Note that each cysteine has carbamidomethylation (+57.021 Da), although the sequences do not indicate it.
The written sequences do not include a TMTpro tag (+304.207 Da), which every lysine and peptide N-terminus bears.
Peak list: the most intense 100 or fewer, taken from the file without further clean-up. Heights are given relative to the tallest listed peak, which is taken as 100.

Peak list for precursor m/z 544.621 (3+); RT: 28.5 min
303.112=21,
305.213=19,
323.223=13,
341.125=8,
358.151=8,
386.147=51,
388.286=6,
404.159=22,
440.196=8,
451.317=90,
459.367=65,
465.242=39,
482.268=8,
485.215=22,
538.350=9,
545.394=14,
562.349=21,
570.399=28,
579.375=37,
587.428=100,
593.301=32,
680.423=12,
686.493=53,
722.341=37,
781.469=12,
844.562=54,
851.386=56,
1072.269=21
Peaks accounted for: y(1) +K (451.317); y(2) +Q (579.375); y(3) +T (680.423); y(4) +T (781.469); b(1) +C (465.242); b(2) +Q (593.301); b(3) +E (722.341); b(4) +E (851.386); y(2)-NH3 (562.349); intact tag (305.213)
Shortlist:
  CQEETTQK	near certain, 99%
PTMs: only the fixed ones | Chemical formula: C55[13C]14H116N14[15N]4O24S | Calculated monoisotopic mass: 1630.8482 Da | Matched intensity: 41% | Species: Homo sapiens | Observed mass: 1630.841 Da

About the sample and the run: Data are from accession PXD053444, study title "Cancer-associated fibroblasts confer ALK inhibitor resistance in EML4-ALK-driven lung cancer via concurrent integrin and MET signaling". The specimen is from Homo sapiens. Sample details: run type: fraction series; extract: whole proteome (no phospho-enrichment); tmt channels: vehicle (DMSO) or ALK inhibitor (AL1), monoculture or coculture with fibroblasts, 4 replicates each; fraction: 08. Enzymatic digestion was performed using trypsin. Instrument = Q Exactive.